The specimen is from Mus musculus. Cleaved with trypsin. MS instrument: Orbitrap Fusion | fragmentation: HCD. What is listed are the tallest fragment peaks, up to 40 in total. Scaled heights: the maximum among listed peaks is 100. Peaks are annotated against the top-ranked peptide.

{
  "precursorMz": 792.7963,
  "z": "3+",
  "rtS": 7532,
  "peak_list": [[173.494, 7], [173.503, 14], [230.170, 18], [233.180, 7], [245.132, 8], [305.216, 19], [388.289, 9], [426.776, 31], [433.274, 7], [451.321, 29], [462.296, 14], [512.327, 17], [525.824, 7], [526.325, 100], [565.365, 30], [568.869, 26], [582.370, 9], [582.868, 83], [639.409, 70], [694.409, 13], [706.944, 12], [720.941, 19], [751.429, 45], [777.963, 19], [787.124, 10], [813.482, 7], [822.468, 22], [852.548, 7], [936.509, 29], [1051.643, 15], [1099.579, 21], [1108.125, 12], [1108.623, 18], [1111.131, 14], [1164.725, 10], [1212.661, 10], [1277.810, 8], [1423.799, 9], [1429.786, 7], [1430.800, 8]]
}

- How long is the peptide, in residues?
  Length: 13 residues.

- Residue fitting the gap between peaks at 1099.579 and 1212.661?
  With a residue mass of 113.084, leucine or isoleucine (L/I) matches the gap of 113.082.

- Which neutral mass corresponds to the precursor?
  2375.367 Da = 3 × (m/z − 1.00728).

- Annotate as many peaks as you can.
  {"y1": 451.321, "y2": 565.365, "y3": 694.409, "y4": 751.429, "y5": 822.468, "y6": 936.509, "y7": 1099.579, "y8": 1212.661, "b2": 852.548, "b2^2": 426.776, "b3^2": 462.296, "b4": 1051.643, "b4^2": 526.325, "b5": 1164.725, "b5^2": 582.868, "b6": 1277.810, "b6^2": 639.409, "b7^2": 720.941, "b8^2": 777.963, "b9^2": 813.482, "parent-NH3^3": 787.124, "cleaved tag": 305.216}

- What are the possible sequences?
  [TMTpro]-K[TMTpro]DAQILYNAGENK[TMTpro]
ID confidence: secure, 99%
Could also be: n/a

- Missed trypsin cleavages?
  missed=1; after K1.